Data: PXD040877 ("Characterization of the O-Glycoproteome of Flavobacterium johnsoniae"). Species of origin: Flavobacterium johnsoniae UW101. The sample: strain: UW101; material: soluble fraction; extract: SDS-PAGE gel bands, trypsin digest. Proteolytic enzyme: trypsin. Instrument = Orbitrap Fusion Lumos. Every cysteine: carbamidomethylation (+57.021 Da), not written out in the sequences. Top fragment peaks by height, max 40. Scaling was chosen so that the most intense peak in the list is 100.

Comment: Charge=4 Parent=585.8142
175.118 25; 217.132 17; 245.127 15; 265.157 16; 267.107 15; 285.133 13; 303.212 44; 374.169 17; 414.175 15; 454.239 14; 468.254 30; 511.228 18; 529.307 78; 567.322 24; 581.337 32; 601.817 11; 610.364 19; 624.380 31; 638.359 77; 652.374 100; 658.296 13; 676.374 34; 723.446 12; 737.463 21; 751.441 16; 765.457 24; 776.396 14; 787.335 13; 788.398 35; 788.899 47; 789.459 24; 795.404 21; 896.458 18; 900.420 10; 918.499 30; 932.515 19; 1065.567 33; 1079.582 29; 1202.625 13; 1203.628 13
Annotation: 175.118 -> y1, 217.132 -> int PF-CO, 245.127 -> int PF, 265.157 -> y4²⁺, 267.107 -> int EH, 285.133 -> int HF, 303.212 -> y2, 374.169 -> int PFE, 414.175 -> int FEH, 468.254 -> b4, 511.228 -> int PFEH, 529.307 -> y4, 581.337 -> b5, 601.817 -> y9²⁺, 624.380 -> a6, 652.374 -> b6, 658.296 -> int PFEHF, 676.374 -> y5, 737.463 -> a7, 765.457 -> b7, 776.396 -> b13²⁺, 787.335 -> int PFEHFE, 788.398 -> y12²⁺, 788.899 -> y12²⁺ isotope, 789.459 -> y6, 918.499 -> y7, 1065.567 -> y8, 1202.625 -> y9, 1203.628 -> y9 isotope
Putative IDs:
1) RPE[+14.0157]ALALPFEHFELFPEKR, tentative
2) RPEALALPFE[+14.0157]HFELFPEKR, speculative
Localization is not certain.